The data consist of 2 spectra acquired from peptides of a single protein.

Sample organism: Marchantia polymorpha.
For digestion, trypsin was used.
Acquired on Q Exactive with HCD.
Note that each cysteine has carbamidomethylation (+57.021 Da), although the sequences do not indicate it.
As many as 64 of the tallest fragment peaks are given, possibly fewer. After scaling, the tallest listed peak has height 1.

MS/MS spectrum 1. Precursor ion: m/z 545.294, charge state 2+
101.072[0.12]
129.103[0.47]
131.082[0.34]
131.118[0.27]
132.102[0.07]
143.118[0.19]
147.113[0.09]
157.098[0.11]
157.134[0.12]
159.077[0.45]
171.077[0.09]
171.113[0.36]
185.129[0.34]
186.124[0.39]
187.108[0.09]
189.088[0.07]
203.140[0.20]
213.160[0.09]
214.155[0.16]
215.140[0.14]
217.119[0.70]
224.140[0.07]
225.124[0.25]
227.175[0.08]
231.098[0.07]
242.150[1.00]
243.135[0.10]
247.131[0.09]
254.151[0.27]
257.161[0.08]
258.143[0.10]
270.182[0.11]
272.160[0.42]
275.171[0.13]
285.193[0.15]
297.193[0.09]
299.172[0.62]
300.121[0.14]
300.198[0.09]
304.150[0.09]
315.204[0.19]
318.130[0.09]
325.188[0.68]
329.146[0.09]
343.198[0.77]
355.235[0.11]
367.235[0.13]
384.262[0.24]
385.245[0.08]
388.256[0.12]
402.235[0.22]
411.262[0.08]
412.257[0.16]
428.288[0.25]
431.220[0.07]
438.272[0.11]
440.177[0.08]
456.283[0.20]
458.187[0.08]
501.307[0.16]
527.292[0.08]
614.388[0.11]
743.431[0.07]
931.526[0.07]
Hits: {"SASTEIVGKPT": "confident, 99%"}
Fragment annotation:
242.15 y5-H2O(2+)
217.12 y2
159.08 b2
131.08 a2
402.24 y4
501.31 y5
285.19 internal VGK
300.12 internal STE-H2O
614.39 y6
270.18 internal IVG
329.15 b4-H2O
318.13 internal STE
458.19 b5-H2O
743.43 y7

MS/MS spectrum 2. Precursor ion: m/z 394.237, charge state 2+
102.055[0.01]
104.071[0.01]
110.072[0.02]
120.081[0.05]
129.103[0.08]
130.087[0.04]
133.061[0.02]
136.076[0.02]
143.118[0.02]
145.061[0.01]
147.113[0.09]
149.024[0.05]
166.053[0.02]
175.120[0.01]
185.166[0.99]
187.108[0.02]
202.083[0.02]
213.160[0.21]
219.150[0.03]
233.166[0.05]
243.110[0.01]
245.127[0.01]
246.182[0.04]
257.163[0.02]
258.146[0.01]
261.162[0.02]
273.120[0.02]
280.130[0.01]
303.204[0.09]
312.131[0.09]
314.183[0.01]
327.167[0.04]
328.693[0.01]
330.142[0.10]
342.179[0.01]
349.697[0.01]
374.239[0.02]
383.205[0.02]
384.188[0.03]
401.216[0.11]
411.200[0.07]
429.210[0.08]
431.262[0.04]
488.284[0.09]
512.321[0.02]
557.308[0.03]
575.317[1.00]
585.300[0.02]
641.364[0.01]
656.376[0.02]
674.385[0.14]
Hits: {"LVSGGAGVK": "confident, 99%"}
Fragment annotation:
575.32 y7
185.17 a2
213.16 b2
674.39 y8
147.11 y1
303.20 y3
488.28 y6
129.10 y1-H2O
246.18 y2
130.09 y1-NH3
431.26 y5
557.31 y7-H2O
202.08 internal SGG
374.24 y4
656.38 y8-H2O
273.12 internal SGGA
187.11 internal VS
328.69 y8-H2O(2+)
145.06 internal SG
641.36 b8
243.11 internal GGAG

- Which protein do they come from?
  D-3-phosphoglycerate dehydrogenase (AXG93_1333s1150, A0A176WQX5).

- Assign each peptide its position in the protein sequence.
  SASTEIVGKPT (81-91), LVSGGAGVK (430-438).

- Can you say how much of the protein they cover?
  3% coverage, from 20 of 630 residues.